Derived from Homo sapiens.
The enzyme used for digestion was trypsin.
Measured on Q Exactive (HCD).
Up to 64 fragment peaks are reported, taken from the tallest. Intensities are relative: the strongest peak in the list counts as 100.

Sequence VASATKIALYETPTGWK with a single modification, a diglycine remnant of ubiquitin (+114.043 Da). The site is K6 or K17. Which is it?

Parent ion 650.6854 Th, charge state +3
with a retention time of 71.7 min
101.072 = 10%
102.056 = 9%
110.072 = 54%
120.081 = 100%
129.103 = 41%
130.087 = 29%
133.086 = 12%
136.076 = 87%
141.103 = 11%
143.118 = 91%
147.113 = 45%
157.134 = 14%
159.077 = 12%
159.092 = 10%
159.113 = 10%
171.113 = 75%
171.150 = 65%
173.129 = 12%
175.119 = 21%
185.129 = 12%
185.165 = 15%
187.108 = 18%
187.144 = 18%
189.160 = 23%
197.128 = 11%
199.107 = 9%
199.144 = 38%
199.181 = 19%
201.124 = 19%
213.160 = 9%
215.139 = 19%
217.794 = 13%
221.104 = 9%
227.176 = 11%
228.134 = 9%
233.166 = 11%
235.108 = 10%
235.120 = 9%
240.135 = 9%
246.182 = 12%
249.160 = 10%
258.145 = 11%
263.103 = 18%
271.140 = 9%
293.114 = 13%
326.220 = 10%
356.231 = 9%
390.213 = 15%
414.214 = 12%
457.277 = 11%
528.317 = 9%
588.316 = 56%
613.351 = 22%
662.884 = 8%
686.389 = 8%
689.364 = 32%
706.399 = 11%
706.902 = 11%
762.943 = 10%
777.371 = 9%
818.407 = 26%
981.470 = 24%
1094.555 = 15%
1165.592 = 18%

The position is K6, as in VASATK[GG]IALYETPTGWK. K6 fits y1 at 147.113, y5 at 588.316 and y6 at 689.364; the alternative, K17, fails to.

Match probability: 0.99
Marked peaks: 102.056 -> immonium E, 129.103 -> y1-H2O, 130.087 -> y1-NH3, 136.076 -> immonium Y, 143.118 -> a2, 147.113 -> y1, 159.092 -> immonium W, 171.113 -> b2, 240.135 -> b3-H2O, 258.145 -> b3, 390.213 -> y3, 457.277 -> TK[GG]I internal, 528.317 -> ATK[GG]I internal, 588.316 -> y5, 689.364 -> y6, 818.407 -> y7, 981.470 -> y8, 1094.555 -> y9, 1165.592 -> y10